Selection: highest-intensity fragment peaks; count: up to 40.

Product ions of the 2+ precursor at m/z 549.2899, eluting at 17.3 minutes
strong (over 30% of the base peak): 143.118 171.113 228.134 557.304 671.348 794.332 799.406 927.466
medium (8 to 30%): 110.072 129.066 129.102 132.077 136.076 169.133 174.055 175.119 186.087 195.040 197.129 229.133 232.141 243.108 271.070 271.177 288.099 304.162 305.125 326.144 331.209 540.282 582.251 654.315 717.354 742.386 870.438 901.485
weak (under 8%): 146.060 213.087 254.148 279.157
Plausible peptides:
- GLGAGANPEVGR (99%)
Mods: none
Elemental formula: C45H76N16O16
Calculated mass: 1096.5625 Da
Mass error: +2.5 ppm
Intensity explained: 62%
Bonds covered: 9 of 11
Observed mass: 1096.565 Da
Stretches of unproven order: G1-L2, P8-E9
Assignments:
| m/z | ion |
|---|---|
| 557.30 | y5 |
| 799.41 | y8 |
| 143.12 | a2 |
| 927.47 | y10 |
| 228.13 | b3 |
| 671.35 | y6 |
| 171.11 | b2 |
| 175.12 | y1 |
| 742.39 | y7 |
| 331.21 | y3 |
| 232.14 | y2 |
| 186.09 | int. AN |
| 540.28 | p-H2O^2 |
| 870.44 | y9 |
| 654.32 | y6-NH3 |
| 243.11 | int. GAN |
| 129.07 | int. GA |

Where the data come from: Proteolytic enzyme: trypsin. Instrument: Q Exactive, HCD.